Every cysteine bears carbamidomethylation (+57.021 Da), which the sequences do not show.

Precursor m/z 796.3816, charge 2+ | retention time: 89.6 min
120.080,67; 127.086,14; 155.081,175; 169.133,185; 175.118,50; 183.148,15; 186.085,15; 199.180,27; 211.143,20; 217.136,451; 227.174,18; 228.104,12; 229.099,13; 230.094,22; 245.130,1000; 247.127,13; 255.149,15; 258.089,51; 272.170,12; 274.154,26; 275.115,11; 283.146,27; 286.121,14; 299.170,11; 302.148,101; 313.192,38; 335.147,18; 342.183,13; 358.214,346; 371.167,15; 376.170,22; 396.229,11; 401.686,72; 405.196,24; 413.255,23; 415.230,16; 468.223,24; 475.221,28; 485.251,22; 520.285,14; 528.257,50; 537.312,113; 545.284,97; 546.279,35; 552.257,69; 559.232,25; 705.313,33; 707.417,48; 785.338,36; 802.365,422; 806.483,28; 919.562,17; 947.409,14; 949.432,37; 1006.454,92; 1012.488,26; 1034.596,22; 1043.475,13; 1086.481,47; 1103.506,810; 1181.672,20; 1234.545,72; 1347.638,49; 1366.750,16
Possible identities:
- IMLMPGFPCPLCR - 99%
Elemental formula: C70H114N18O16S4; Monoisotopic mass: 1590.7543 Da; Mass error: -3.6 ppm; Bonds covered: 10 of 12; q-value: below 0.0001; Protein's organism: Nitrospira moscoviensis; Neutral mass: 1590.749 Da
Annotated peaks: y1 +R (175.118), y2 +C (335.147), y4 +PL (545.284), y5 +C (705.313), y6 +P (802.365), y6++ (401.686), y7 +F (949.432), y7++ (475.221), y8 +G (1006.454), y9 +P (1103.506), y9++ (552.257), y10 +M (1234.545), y11 +L (1347.638), b2 +IM (245.130), b3 +L (358.214), y4-NH3 (528.257), y6-NH3 (785.338), y9-NH3 (1086.481), a2 (217.136), internal-PG-CO (127.086), internal-PG (155.081), internal-PL-CO (183.148), internal-PL (211.143), internal-MP (229.099), internal-PC-CO (230.094), internal-PC (258.089), internal-MPG (286.121), internal-PGF (302.148), internal-LMP (342.183), internal-MLM (376.170), internal-PCPL (468.223), internal-PGFPC (559.232), immonium F (120.080)
Probable second peptide in the scan: LLGQFDLVGIPPAPR, charge 2, m/z 796.96; its peaks: b2 (227.174), y2 (272.170), y5 (537.312), y7 (707.417), y8 (806.483), y9 (919.562), y10 (1034.596)

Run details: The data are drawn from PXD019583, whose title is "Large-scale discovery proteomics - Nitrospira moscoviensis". The sample material stems from Nitrospira moscoviensis. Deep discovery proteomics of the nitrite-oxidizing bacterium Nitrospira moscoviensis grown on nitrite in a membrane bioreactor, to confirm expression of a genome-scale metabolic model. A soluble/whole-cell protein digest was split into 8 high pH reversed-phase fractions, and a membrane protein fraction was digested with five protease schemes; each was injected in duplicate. The peptides result from digestion with trypsin. Measurements were performed with Q Exactive as the instrument.